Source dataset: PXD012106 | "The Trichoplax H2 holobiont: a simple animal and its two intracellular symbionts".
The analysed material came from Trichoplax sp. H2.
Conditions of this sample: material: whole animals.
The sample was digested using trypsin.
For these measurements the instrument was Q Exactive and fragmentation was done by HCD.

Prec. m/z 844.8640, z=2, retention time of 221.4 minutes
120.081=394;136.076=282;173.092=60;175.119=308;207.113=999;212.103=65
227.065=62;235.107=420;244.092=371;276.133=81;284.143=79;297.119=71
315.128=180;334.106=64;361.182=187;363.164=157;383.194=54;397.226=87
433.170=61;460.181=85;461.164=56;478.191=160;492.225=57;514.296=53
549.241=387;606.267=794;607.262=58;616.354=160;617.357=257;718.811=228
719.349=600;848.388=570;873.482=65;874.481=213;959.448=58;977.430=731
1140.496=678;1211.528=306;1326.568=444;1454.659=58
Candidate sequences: {"SFQDAYEELGGMGER": "firm, 99%"}
Mods: none | Monoisotopic mass: 1687.7148 Da | Backbone bonds with an ion: 12 of 14 | Precursor neutral mass: 1687.713 Da | Residues the ladder does not order: S1-F2, G13-E14
Ions assigned: 120.08 -> Imm-F, 136.08 -> Imm-Y, 175.12 -> y1, 207.11 -> a2, 235.11 -> b2, 244.09 -> internal-QD, 276.13 -> internal-FQ, 315.13 -> internal-QDA, 361.18 -> y3, 363.16 -> b3, 460.18 -> b4-H2O, 461.16 -> b4-NH3, 478.19 -> b4, 492.23 -> y4, 549.24 -> b5, 606.27 -> y6, 718.81 -> y13-H2O²⁺, 719.35 -> y7, 848.39 -> y8, 977.43 -> y9, 1140.50 -> b10, 1211.53 -> y11, 1326.57 -> y12